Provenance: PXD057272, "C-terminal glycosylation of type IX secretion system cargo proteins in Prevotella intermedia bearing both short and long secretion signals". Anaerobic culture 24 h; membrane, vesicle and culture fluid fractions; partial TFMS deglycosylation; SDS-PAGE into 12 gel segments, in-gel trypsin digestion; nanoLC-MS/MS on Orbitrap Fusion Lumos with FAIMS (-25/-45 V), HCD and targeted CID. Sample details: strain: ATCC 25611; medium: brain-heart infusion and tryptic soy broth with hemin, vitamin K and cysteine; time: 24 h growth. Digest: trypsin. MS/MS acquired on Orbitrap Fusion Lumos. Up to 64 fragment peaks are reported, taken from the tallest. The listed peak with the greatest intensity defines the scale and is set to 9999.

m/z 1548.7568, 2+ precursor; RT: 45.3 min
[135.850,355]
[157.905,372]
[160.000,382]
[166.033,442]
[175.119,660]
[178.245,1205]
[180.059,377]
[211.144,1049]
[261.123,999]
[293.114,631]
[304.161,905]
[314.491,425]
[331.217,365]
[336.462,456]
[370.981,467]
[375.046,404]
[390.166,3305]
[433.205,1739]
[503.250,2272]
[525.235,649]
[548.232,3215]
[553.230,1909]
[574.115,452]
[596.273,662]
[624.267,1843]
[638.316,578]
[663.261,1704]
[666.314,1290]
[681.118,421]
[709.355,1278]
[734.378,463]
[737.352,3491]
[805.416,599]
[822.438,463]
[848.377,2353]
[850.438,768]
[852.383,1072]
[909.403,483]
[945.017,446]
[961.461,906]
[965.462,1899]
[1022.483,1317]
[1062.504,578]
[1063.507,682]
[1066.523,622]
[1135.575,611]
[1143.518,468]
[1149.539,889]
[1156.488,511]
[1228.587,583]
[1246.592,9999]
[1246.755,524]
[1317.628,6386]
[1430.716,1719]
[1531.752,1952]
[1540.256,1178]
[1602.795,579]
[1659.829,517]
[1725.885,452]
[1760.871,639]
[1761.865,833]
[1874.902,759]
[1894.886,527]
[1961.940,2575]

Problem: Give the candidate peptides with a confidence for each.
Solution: LPYEYALDGISNTQTIAPSTLGKDDEER - very strong, 99%

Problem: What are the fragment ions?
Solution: 175.119 [y1], 211.144 [b2], 261.123 [internal PY], 293.114 [internal YE], 304.161 [y2], 390.166 [internal PYE], 433.205 [y3], 503.250 [b4], 548.232 [y4], 553.230 [internal PYEY], 624.267 [internal PYEYA], 638.316 [a5], 663.261 [y5], 666.314 [b5], 709.355 [a6], 737.352 [b6], 822.438 [a7], 848.377 [y7], 850.438 [b7], 961.461 [y8], 965.462 [b8], 1022.483 [b9], 1062.504 [y9], 1063.507 [y9 isotope], 1066.523 [y20++], 1135.575 [b10], 1149.539 [y10], 1228.587 [y11-H2O], 1246.592 [y11], 1317.628 [y12], 1430.716 [y13], 1531.752 [y14], 1540.256 [precursor-NH3++], 1659.829 [y15], 1760.871 [y16], 1761.865 [b16-H2O], 1874.902 [y17], 1961.940 [y18]

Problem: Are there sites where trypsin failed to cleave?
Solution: After K23; 1 in total.

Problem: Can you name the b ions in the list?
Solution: b2, b4, b5, b6, b7, b8, b9 and b10.

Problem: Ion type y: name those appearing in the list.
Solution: y1, y2, y3, y4, y5, y7, y8, y9, y10, y11, y12, y13, y14, y15, y16, y17, y18 and y20.

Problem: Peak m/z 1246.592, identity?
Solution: You are looking at y11 at m/z 1246.592, which corresponds to the last 11 residues (PSTLGKDDEER), charge 1+.